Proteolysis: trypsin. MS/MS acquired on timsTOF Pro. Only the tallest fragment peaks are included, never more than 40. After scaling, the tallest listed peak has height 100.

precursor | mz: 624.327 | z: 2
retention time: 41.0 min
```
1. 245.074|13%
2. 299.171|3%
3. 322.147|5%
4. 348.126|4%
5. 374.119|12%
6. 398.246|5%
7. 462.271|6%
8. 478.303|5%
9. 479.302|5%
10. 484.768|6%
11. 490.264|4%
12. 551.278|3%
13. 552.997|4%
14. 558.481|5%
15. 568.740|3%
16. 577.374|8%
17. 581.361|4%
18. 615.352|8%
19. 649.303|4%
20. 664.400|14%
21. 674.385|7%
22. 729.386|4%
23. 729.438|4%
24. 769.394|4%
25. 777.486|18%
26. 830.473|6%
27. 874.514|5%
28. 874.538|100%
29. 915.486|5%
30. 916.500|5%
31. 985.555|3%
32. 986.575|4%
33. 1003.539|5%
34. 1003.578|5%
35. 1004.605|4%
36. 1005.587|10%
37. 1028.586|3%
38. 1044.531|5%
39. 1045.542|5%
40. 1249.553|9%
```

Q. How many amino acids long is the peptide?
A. Residues: 11.

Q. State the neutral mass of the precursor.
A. 1246.639 Da, calculated as (m/z − 1.00728) × 2.

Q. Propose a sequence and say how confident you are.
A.
* DEEPLSVLAFK	99%

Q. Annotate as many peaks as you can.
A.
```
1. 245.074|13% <b(2)>
2. 299.171|3% <none>
3. 322.147|5% <none>
4. 348.126|4% <none>
5. 374.119|12% <b(3)>
6. 398.246|5% <none>
7. 462.271|6% <none>
8. 478.303|5% <y(4)>
9. 479.302|5% <none>
10. 484.768|6% <none>
11. 490.264|4% <none>
12. 551.278|3% <none>
13. 552.997|4% <none>
14. 558.481|5% <none>
15. 568.740|3% <none>
16. 577.374|8% <y(5)>
17. 581.361|4% <internal PLSVLA>
18. 615.352|8% <none>
19. 649.303|4% <none>
20. 664.400|14% <y(6)>
21. 674.385|7% <none>
22. 729.386|4% <none>
23. 729.438|4% <none>
24. 769.394|4% <none>
25. 777.486|18% <y(7)>
26. 830.473|6% <none>
27. 874.514|5% <none>
28. 874.538|100% <y(8)>
29. 915.486|5% <none>
30. 916.500|5% <none>
31. 985.555|3% <none>
32. 986.575|4% <none>
33. 1003.539|5% <none>
34. 1003.578|5% <y(9)>
35. 1004.605|4% <none>
36. 1005.587|10% <none>
37. 1028.586|3% <none>
38. 1044.531|5% <none>
39. 1045.542|5% <none>
40. 1249.553|9% <none>
```

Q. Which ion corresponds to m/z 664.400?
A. At m/z 664.400 the ion is y(6), which denotes the last 6 residues (SVLAFK), charge 1+.

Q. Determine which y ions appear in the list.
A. y4, y5, y6, y7, y8 and y9.

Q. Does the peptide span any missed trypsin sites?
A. No site was missed.